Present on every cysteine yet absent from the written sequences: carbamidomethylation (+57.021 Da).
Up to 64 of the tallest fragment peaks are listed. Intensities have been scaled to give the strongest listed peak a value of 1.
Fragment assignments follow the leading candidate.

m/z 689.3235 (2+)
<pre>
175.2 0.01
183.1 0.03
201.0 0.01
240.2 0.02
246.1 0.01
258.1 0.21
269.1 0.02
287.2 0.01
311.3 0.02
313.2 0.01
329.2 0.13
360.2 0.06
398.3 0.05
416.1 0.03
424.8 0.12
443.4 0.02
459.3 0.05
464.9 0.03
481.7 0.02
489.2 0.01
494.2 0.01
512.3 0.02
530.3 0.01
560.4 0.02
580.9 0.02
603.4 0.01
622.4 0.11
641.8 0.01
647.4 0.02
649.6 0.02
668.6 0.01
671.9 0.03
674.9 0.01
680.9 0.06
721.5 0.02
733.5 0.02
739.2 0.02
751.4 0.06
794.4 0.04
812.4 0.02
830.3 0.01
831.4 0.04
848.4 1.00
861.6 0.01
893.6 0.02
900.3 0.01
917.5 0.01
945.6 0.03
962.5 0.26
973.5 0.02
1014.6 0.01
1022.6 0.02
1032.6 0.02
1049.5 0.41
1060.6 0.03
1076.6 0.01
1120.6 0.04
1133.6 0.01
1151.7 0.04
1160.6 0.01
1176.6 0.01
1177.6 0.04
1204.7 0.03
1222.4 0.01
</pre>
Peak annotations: y3 +NAR at 360.2, y4 +V at 459.3, y5 +Y at 622.4, y6 +E at 751.4, y7 +P at 848.4, y7^2+ at 424.8, y8 +N at 962.5, y9 +S at 1049.5, y10 +A at 1120.6, y11 +G at 1177.6, b3 +[Acetyl]-SAG at 258.1, b4 +A at 329.2, y7-NH3 at 831.4, y8-NH3 at 945.6, b2-H2O at 183.1, b5-H2O at 398.3
Sequences that fit:
  [Acetyl]-SAGASNPEYVNAR (confidence 99%)
Chemical formula: C57H88N18O22 | Calculated monoisotopic mass: 1376.6321 Da | Precursor error: +0.3 ppm | Cleavages seen: 9 of 12 | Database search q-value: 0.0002 | Measured neutral mass: 1376.632 Da

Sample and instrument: The sample: run type: fraction series; organism: Candidatus Nanohaloarchaeum antarcticus with Halorubrum lacusprofundi (enrichment co-culture); material: cells (whole cell protein extract); extract: SDS-PAGE gel slice, in-gel trypsin digest; fraction: gel slice below 52 kDa. Protease used: trypsin. These spectra were measured on Orbitrap Fusion Lumos. Fragments were measured at unit resolution, so match them within 0.5 m/z.